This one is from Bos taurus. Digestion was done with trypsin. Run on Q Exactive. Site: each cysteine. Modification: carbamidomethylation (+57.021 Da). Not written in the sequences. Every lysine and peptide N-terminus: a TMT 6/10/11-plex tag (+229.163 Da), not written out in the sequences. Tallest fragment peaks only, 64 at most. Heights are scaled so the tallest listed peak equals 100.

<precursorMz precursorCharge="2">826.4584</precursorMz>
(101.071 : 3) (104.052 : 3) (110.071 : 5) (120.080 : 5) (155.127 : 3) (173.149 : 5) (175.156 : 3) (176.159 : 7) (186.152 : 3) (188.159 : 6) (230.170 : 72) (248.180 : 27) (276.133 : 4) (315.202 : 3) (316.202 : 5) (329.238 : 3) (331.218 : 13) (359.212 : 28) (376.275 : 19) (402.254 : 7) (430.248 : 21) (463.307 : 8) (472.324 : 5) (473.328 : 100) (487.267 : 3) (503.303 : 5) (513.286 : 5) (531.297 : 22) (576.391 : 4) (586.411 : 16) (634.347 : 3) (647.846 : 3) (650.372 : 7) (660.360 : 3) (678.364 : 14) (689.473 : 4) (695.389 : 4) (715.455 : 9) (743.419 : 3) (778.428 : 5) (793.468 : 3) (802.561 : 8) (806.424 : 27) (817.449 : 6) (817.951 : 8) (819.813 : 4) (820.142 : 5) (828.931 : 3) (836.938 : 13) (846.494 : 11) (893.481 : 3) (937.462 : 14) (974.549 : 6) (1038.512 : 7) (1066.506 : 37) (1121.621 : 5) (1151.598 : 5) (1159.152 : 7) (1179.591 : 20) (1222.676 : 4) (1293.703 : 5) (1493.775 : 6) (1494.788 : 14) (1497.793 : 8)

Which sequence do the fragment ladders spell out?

The precursor at m/z 826.4584 with charge 2+ has a neutral mass of 1650.902 Da.

y series, reading in from the C-terminus, initial value water plus a proton (19.018):
y1 376.275: +357.257 = K(+229.16)
y2 473.328: +97.053 = P
y3 586.411: +113.083 = L/I
y4 715.455: +129.044 = E
y5 846.494: +131.039 = M
y6 974.549: +128.055 = Q
y7 1121.621: +147.072 = F
y8 1222.676: +101.055 = T
y9 1293.703: +71.027 = A
Last y ion to MH+: 358.21 = E with the terminal +229.16

b series, N-terminal end first, starting from the mass of a proton (1.007):
b1 359.212: +358.205 = E with the terminal +229.16
b2 430.248: +71.036 = A
b3 531.297: +101.049 = T
b4 678.364: +147.067 = F
b5 806.424: +128.060 = Q
b6 937.462: +131.038 = M
b7 1066.506: +129.044 = E
b8 1179.591: +113.085 = L/I
Between the last b ion and the whole peptide (MH+ - H2O): 454.31 = perhaps K(+229.16) + P (order unknown)

Matched peptide: EATFQMELPK. Calculated mass: 1650.906 Da. The steps do not tell L from I, so the letters chosen there are not shown by the ladders.

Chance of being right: 0.99
Marked peaks: 101.071 immonium Q, 104.052 immonium M, 120.080 immonium F, 230.170 whole tag, 276.133 internal FQ, 331.218 a1, 359.212 b1, 376.275 y1, 402.254 a2, 430.248 b2, 473.328 y2, 503.303 a3, 513.286 b3-H2O, 531.297 b3, 586.411 y3, 650.372 a4, 660.360 b4-H2O, 678.364 b4, 715.455 y4, 778.428 a5, 806.424 b5, 817.449 prec-H2O++, 817.951 prec-NH3++, 846.494 y5, 937.462 b6, 974.549 y6, 1038.512 a7, 1066.506 b7, 1121.621 y7, 1151.598 a8, 1179.591 b8, 1222.676 y8, 1293.703 y9